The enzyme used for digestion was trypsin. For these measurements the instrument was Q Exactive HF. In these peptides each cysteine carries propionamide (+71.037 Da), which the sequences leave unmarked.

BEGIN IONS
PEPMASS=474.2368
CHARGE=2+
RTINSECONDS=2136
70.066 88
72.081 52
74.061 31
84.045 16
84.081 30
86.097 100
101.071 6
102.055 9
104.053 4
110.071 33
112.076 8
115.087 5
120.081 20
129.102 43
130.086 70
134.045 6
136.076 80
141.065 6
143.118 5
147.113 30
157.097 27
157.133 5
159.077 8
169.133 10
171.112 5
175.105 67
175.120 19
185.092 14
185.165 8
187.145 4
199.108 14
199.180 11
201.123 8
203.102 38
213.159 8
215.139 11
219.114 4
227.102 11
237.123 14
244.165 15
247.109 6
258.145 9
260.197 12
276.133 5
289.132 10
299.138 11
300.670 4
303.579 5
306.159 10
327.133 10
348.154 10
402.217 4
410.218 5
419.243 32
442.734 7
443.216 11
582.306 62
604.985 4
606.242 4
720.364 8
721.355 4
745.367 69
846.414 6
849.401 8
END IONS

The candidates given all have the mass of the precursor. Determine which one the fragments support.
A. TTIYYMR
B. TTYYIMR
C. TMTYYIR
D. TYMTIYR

Result: B, TTYYIMR. A count of matched b and y ions gives 5 for A, 7 for B, 2 for C and 2 for D.

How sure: 99%
Peaks accounted for:
  175.12 y(1)
  306.16 y(2)
  419.24 y(3)
  582.31 y(4)
  745.37 y(5)
  846.41 y(6)
  203.10 b(2)
  289.13 y(2)-NH3
  402.22 y(3)-NH3
  185.09 b(2)-H2O
  348.15 b(3)-H2O
  74.06 a(1)
  175.11 a(2)
  299.14 int YY-CO
  327.13 int YY
  86.10 immonium L/I
  104.05 immonium M
  136.08 immonium Y